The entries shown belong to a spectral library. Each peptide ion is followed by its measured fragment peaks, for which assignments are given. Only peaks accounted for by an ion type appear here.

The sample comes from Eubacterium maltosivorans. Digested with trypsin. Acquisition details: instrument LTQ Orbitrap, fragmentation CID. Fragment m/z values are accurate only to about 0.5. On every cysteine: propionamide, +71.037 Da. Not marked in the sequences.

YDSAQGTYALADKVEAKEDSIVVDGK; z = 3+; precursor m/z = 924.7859
(418.23 53) [y4]
(565.22 78) [b5]
(645.43 65) [y12++]
(705.22 51) [b7-H2O]
(717.51 62) [y7]
(759.15 75) [y14++]
(816.91 153) [y15++]
(832.13 526) [y24+++ or y8]
(906.55 259) [b17++]
(944.23 78) [y18++]
(1016.70 126) [y19-H2O++]
(1028.47 336) [b19++]
(1067.30 137) [y20-H2O++]
(1071.99 62) [b20++]
(1076.14 179) [y20++]
(1095.52 541) [y21-H2O++]
(1104.75 985) [y21++]
(1159.70 150) [y22-H2O++]
(1168.63 570) [y22++]
(1178.42 94) [b22++]
(1285.38 999) [b24++]
(1313.50 117) [b25++]
(1612.65 124) [b15]
Estimated confidence: firm

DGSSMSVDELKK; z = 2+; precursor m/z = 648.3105
(259.89 86) [b3]
(388.22 33) [y3]
(460.12 72) [b5-H2O]
(581.95 160) [y11-H2O++]
(591.00 596) [y11++]
(639.38 999) [parent-H2O++]
(731.38 160) [y6]
(818.51 179) [y7]
(819.40 35) [y7 isotope]
(1021.43 48) [b10]
(1036.26 227) [y9]
Estimated confidence: firm